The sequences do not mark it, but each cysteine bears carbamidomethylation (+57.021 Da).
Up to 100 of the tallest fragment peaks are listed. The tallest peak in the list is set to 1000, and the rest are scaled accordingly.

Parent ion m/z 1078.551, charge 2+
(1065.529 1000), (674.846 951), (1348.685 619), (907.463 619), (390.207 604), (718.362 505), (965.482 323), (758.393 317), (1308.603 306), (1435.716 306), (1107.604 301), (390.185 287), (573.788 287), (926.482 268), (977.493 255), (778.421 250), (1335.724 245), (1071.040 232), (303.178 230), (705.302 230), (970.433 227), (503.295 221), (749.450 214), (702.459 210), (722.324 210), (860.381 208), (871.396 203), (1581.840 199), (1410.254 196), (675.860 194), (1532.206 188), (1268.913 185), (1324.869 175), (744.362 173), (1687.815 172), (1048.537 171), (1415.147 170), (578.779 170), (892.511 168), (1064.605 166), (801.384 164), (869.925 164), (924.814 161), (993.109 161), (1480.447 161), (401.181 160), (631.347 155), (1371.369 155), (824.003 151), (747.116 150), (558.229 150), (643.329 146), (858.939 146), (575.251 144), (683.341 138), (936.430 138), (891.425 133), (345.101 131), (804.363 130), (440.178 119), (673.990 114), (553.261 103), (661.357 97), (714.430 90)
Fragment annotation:
  558.229 b5-NH3
  575.251 b5
  705.302 b6-NH3
  722.324 b6
  804.363 b7-NH3
  892.511 y8
  936.430 b8
  977.493 y18-NH3²⁺
  1107.604 y11
  1335.724 y13
  1581.840 y15
Best candidate: NANFQFVDITGGLSDLFAVK (fairly high)
Theoretical neutral mass: 2155.0950 Da | Bond coverage: 6 of 19 | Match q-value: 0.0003 | Observed mass: 2155.087 Da | Residues the ladder does not order: N1-Q5, T10-G12, L13-K20

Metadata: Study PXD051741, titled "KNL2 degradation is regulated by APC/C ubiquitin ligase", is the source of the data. Source species: Arabidopsis thaliana. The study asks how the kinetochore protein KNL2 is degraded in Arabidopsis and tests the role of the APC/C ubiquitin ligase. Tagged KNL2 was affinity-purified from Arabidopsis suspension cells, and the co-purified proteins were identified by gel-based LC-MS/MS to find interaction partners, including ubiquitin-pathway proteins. Recorded for this sample: extract: IgG bead affinity purification, in-gel tryptic digest. The proteins underwent trypsin digestion. The instrument was maXis.